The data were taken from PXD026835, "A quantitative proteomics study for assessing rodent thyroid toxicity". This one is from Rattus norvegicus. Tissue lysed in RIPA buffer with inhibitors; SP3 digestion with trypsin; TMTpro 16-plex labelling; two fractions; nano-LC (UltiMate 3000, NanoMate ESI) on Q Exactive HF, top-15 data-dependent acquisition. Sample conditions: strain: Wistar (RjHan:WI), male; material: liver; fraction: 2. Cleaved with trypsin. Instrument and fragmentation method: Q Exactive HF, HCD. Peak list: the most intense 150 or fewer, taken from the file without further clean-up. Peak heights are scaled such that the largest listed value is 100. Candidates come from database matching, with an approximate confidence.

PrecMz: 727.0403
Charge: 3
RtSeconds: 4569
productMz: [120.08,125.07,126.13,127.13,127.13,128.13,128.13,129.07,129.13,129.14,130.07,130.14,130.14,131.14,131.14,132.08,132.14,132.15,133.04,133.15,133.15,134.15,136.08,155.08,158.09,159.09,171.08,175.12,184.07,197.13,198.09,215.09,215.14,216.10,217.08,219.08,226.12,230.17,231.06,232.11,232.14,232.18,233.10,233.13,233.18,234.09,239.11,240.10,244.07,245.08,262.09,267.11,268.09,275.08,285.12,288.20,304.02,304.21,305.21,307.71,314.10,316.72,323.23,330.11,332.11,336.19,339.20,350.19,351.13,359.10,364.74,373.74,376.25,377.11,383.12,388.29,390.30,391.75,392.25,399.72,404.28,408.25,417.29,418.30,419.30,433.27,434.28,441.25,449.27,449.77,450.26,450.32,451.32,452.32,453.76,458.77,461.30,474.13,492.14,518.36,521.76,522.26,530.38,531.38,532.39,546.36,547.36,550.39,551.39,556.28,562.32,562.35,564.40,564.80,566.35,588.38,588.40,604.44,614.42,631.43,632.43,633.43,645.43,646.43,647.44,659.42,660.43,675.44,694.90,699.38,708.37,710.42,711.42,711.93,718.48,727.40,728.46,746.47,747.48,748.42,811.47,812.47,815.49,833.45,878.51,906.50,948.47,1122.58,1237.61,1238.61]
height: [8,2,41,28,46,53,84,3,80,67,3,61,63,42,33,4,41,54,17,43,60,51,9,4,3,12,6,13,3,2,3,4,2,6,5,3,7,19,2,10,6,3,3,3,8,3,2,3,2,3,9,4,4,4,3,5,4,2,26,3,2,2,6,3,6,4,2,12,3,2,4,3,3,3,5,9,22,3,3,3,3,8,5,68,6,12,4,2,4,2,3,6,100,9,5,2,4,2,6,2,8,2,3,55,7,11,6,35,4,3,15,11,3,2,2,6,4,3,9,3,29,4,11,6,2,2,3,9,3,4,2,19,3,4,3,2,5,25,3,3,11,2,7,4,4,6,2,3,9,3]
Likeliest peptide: (+304.21)-ILTNC(+57.02)TDDMTC(+57.02)VK(+304.21), probability 0.99
Mods: a TMTpro tag on the N-terminus, carbamidomethylation on C5, carbamidomethylation on C11 and a TMTpro tag on K13; Theoretical neutral mass: 2178.0980 Da; Error: +0.5 ppm; Intensity explained: 76%; Peptide ends: one end was not made by the enzyme; Order taken from the database: T6-D7
Annotation: [(451.32, "y1"), (550.39, "y2"), (710.42, "y3"), (811.47, "y4"), (418.30, "b1"), (531.38, "b2"), (632.43, "b3"), (746.47, "b4"), (906.50, "b5"), (1122.58, "b7"), (1237.61, "b8"), (614.42, "b3-H2O"), (390.30, "a1"), (604.44, "a3"), (718.48, "a4"), (878.51, "a5"), (197.13, "int. LT-H2O"), (198.09, "int. TN-H2O"), (215.09, "int. MT-H2O"), (215.14, "int. LT"), (216.10, "int. TN"), (217.08, "int. TD"), (231.06, "int. DD"), (233.10, "int. MT"), (234.09, "int. C(+57.02)T-CO"), (244.07, "int. C(+57.02)T-H2O"), (262.09, "int. C(+57.02)T"), (275.08, "int. NC(+57.02)"), (314.10, "int. TDD-H2O"), (332.11, "int. TDD"), (359.10, "int. C(+57.02)TD-H2O"), (377.11, "int. C(+57.02)TD"), (492.14, "int. C(+57.02)TDD"), (133.04, "Imm-C(cam)"), (305.21, "intact tag"), (126.13, "tag reporter"), (127.13, "tag reporter"), (127.13, "tag reporter"), (128.13, "tag reporter"), (128.13, "tag reporter"), (129.13, "tag reporter"), (129.14, "tag reporter"), (130.14, "tag reporter"), (130.14, "tag reporter"), (131.14, "tag reporter"), (131.14, "tag reporter"), (132.14, "tag reporter"), (132.15, "tag reporter"), (133.15, "tag reporter"), (133.15, "tag reporter"), (134.15, "tag reporter"), (419.30, "b1 13C"), (452.32, "y1 13C"), (532.39, "b2 13C"), (551.39, "y2 13C"), (633.43, "b3 13C"), (711.42, "y3 13C"), (747.48, "b4 13C"), (812.47, "y4 13C"), (1238.61, "b8 13C")]